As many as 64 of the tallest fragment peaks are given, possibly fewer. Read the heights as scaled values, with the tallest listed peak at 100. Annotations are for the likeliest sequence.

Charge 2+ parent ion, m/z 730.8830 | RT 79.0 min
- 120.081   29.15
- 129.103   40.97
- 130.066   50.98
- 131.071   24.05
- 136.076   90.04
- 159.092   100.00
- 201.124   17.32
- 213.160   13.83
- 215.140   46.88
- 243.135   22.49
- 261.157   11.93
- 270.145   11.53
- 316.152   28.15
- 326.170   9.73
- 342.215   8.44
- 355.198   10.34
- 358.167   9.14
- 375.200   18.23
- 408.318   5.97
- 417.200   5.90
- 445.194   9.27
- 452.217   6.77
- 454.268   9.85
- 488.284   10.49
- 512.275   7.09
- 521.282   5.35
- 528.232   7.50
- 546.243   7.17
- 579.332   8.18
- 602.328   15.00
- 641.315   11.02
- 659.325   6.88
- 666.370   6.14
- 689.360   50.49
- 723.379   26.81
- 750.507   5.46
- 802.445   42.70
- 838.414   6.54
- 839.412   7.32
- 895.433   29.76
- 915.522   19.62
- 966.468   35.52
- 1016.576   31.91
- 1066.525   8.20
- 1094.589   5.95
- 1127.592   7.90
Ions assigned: 261.157 is y2 +NK | 375.200 is y3 +N | 488.284 is y4 +L | 602.328 is y5 +N | 689.360 is y6 +S | 802.445 is y7 +L | 915.522 is y8 +L | 1016.576 is y9 +T | 316.152 is b3 +SDL | 445.194 is b4 +E | 546.243 is b5 +T | 659.325 is b6 +L | 129.103 is y1-H2O | 528.232 is b5-H2O | 641.315 is b6-H2O | 417.200 is a4
Possible identities:
1. SDLETLLSNLNNK | 98%
Theoretical neutral mass: 1459.7518 Da; Explained intensity: 34%; Bond coverage: 9 of 12; Protein: Uncharacterized protein (PF3D7_0811600, Q8IAV1); Position in protein: 969-981; Observed mass: 1459.751 Da; Order taken from the database: S1-L3, N12-K13

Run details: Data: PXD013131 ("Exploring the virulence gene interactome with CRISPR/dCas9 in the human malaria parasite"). Taxon: Plasmodium falciparum 3D7. Sample conditions: strain: 3D7. Digestion: trypsin. Fragmentation: HCD; instrument: Q Exactive HF-X.